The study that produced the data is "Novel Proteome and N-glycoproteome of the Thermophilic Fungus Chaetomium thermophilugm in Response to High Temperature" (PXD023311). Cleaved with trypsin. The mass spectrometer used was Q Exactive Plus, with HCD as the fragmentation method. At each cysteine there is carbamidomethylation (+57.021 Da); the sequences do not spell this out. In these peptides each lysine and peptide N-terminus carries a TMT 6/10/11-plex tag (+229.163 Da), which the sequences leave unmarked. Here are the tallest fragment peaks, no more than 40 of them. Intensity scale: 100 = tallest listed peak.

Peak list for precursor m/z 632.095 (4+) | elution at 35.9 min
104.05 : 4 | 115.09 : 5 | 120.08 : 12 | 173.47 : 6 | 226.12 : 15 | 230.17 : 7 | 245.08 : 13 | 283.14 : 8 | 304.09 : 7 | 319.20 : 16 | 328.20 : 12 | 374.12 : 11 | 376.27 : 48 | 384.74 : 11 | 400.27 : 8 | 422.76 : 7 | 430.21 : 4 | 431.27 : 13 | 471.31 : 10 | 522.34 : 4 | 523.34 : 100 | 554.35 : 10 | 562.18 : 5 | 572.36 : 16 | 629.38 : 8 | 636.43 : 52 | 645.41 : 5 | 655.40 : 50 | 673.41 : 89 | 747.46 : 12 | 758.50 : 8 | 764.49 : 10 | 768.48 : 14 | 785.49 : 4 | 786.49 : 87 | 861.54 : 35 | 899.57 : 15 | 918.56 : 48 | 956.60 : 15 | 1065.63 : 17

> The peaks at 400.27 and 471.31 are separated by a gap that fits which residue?
Here the gap is 71.04, a match for alanine (A) with its residue mass of 71.04.

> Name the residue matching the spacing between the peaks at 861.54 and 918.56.
The separation is 57.02, consistent with glycine (G) at residue mass 57.02.

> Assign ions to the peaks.
376.27 = y1 +K, 523.34 = y2 +F, 636.43 = y3 +L, 764.49 = y4 +Q, 861.54 = y5 +P, 431.27 = y5²⁺, 918.56 = y6 +G, 1065.63 = y7 +F, 400.27 = b2 +GI, 471.31 = b3 +A, 572.36 = b4 +T, 673.41 = b5 +T, 786.49 = b6 +L, 899.57 = b7 +I, 956.60 = b8 +G, 747.46 = y4-NH3, 422.76 = y5-NH3²⁺, 554.35 = b4-H2O, 655.40 = b5-H2O, 768.48 = b6-H2O, 645.41 = a5, 758.50 = a6, 226.12 = PQ internal, 245.08 = DE internal, 283.14 = GPQ internal, 304.09 = GMD internal, 374.12 = DEE internal, 430.21 = FGPQ internal, 104.05 = imm(M), 120.08 = imm(F), 230.17 = intact tag

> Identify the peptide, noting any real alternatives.
GIATTLIGMDEEFGPQLFK
Reliability: 99%
Runners-up: none in contention